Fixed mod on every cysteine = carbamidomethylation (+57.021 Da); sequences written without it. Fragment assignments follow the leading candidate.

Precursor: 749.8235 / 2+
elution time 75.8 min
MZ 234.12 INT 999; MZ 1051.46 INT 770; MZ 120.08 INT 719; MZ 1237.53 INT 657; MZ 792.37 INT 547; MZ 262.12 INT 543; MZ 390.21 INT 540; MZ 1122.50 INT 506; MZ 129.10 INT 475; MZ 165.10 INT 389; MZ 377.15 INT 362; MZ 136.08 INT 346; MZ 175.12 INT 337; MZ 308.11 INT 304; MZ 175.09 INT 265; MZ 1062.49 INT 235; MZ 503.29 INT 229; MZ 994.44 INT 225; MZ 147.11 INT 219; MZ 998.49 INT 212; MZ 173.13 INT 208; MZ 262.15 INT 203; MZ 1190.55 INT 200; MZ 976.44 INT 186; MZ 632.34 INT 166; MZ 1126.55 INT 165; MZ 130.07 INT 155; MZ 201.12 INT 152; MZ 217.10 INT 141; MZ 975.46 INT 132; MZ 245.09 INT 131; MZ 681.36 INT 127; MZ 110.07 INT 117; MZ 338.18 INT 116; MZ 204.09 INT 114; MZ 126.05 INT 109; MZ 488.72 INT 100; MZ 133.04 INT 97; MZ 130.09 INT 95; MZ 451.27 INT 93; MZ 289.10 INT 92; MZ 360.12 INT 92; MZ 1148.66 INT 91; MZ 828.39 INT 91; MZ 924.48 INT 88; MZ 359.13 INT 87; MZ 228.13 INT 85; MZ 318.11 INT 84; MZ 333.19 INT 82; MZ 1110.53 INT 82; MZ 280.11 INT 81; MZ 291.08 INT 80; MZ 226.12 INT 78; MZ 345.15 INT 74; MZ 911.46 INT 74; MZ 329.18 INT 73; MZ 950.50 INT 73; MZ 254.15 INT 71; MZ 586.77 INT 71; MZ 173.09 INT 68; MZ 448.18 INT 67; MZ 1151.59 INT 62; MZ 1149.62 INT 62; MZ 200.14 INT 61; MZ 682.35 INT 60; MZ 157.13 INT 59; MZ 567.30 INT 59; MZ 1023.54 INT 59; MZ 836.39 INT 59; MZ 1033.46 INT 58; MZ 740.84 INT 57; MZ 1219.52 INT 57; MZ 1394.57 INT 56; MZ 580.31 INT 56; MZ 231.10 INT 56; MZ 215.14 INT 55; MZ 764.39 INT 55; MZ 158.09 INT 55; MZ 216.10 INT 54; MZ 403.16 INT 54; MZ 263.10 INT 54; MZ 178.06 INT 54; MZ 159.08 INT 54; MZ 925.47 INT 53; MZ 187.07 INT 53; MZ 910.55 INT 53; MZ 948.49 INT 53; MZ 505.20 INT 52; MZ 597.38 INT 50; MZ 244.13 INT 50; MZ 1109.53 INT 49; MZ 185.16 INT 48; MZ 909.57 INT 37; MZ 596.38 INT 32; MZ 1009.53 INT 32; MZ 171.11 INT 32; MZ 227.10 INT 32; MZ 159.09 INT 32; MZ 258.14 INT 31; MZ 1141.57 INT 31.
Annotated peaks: 120.08 F immonium, 133.04 C(cam) immonium, 158.09 y1-NH3, 159.08 AS internal, 159.09 W immonium, 171.11 IG internal, 175.12 y1, 187.07 DA internal, 216.10 GAS internal, 234.12 a2, 245.09 b2-NH3, 262.12 b2, 262.15 y2, 329.18 IGAS internal, 333.19 y3, 359.13 b3-H2O, 360.12 b3-NH3, 377.15 b3, 390.21 y4, 403.16 CEI internal, 448.18 b4, 488.72 y8-H2O++, 503.29 y5, 632.34 y6, 792.37 y7, 976.44 y8-H2O, 994.44 y8, 1033.46 y9-H2O, 1051.46 y9, 1122.50 y10, 1219.52 y11-H2O, 1237.53 y11
Possible sequences:
#1 NFDAGW[+15.9949]CEIGASR (fairly high)
Mods: oxidation on W6 | Precursor mass error: +1.2 ppm | Matched intensity: 53% | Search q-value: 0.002 | Source protein: Carboxypeptidase B (CPB1, P15086) | Location: 253-265 | Protein's organism: Homo sapiens | Neutral mass: 1497.632 Da | Order not shown by the fragments: N1-F2

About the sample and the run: Protease for the digest: trypsin.